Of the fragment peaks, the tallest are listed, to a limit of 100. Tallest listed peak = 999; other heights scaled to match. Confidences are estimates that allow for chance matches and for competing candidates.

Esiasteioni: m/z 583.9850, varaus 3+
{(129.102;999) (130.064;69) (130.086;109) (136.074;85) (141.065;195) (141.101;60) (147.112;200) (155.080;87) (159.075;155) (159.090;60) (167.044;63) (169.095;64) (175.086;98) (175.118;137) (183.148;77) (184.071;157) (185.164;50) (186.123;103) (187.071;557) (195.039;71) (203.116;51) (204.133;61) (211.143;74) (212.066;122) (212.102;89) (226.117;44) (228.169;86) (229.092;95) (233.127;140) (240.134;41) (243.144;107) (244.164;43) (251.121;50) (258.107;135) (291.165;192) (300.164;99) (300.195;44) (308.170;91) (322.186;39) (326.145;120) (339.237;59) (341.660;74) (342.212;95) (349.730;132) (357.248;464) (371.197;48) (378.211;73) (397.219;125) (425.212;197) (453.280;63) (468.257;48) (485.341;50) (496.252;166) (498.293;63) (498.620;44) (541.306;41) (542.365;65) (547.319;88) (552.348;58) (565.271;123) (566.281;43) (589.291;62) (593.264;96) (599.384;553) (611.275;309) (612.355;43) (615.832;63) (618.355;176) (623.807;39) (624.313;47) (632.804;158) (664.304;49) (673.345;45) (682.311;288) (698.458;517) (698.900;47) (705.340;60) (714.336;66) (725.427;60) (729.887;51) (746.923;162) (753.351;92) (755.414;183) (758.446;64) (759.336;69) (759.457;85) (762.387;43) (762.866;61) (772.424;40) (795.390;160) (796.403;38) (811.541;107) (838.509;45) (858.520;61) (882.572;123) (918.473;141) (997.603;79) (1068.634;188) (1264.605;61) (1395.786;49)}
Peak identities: 147.11 is y1 | 204.13 is y2 | 291.17 is y3 | 541.31 is y5 | 725.43 is y7 | 838.51 is y8 | 228.17 is b2 | 729.89 is b13++ | 129.10 is y1-H2O | 130.09 is y1-NH3 | 186.12 is y2-H2O | 211.14 is b2-NH3
Matches:
* VKLDNGHM[Oxidation]ILAHISGK with an M+1 precursor | 0.90
Theoretical neutral mass: 1747.9403 Da; Matched intensity: 17%; Backbone bonds with an ion: 7 of 15; Neutral mass: 1748.933 Da (M+1 peak); Order not fixed by the main ion series: V1-K2, L3-M8, L10-A11, H12-I13

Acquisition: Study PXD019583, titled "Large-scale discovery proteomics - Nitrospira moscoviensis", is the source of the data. Sample from Nitrospira moscoviensis. Conditions of this sample: run type: fraction series; strain: M-1; genome: NZ_CP011801.1; material: cells; medium: NOB mineral salts medium with nitrite; setting: membrane bioreactor, steady state; extract: soluble protein fraction, high pH reversed-phase fractionated; fraction: high pH fraction 6. Cleavage enzyme: trypsin. Tandem mass spectra were obtained on Q Exactive.